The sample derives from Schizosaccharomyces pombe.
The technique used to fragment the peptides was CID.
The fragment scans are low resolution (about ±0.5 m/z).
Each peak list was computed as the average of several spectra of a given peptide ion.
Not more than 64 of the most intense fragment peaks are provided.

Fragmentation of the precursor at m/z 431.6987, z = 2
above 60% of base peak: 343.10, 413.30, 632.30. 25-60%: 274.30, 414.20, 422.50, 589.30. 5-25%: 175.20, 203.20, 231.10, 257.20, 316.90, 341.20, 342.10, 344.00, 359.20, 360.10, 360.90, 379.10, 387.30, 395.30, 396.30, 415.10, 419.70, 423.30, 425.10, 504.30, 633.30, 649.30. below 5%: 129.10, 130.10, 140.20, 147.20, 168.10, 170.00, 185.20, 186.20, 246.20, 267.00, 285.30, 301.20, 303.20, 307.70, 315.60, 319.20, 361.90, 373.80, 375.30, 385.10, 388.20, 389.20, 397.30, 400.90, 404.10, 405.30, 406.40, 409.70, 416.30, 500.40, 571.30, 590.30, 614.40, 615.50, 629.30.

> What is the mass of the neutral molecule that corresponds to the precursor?
The calculation (m/z − 1.00728) × 2 returns 861.383 Da.

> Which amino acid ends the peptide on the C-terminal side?
R, that is, arginine.

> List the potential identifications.
TEQDDVR
Confidence in the match: secure, 98%

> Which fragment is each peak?
m/z 175.20: y1
m/z 274.30: y2
m/z 389.20: y3
m/z 504.30: y4
m/z 632.30: y5
m/z 231.10: b2
m/z 359.20: b3
m/z 589.30: b5
m/z 257.20: y2-NH3
m/z 614.40: y5-H2O
m/z 341.20: b3-H2O
m/z 342.10: b3-NH3
m/z 571.30: b5-H2O
m/z 203.20: a2
m/z 422.50: prec-H2O++
m/z 590.30: b5 13C
m/z 633.30: y5 13C

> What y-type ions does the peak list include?
y1, y2, y3, y4 and y5.

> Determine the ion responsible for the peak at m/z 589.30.
Ion: b5. m/z: 589.30. Corresponds to the first 5 residues (TEQDD), charge 1+.